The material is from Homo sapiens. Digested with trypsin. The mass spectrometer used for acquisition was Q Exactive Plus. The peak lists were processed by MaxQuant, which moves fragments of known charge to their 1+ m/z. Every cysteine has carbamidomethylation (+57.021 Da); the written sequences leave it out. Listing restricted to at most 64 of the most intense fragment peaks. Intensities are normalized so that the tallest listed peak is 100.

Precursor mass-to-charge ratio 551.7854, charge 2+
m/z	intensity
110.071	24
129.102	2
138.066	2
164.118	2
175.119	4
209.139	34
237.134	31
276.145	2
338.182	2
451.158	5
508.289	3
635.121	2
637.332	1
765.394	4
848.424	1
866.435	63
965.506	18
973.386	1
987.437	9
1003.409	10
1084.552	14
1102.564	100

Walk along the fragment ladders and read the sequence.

The precursor ion at m/z 551.7854 carries charge 2+, so its neutral mass is 1101.556 Da.

From the C-terminus, the y series, with water plus one proton (19.018) as its origin:
y1 175.119: +156.101 = R
y ion 508.289: +333.170 = an open gap
y ion 637.332: +129.043 = E
y ion 765.394: +128.062 = Q
y ion 866.435: +101.041 = T
y ion 965.506: +99.071 = V
Step from the last y ion to MH+: 137.06 = H

Here is the b series, read from the N-terminus and starting from a proton (1.007):
b2 237.134: +236.127 = a gap that may be H + V (this step gives no order)
b3 338.182: +101.048 = T

These singly charged ions give only part of the sequence: HVTQE{333.170}R.

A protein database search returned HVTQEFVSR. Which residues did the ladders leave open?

- FVS: calculated 333.169, observed 333.170
Its calculated mass is 1101.557 Da, and the precursor gives 1101.556.

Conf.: very high
Fragment assignments:
- 110.071: Imm-H
- 175.119: y1+
- 209.139: a2+
- 237.134: b2+
- 338.182: b3+
- 508.289: y4+
- 637.332: y5+
- 765.394: y6+
- 848.424: y7-H2O+
- 866.435: y7+
- 965.506: y8+
- 1102.564: p+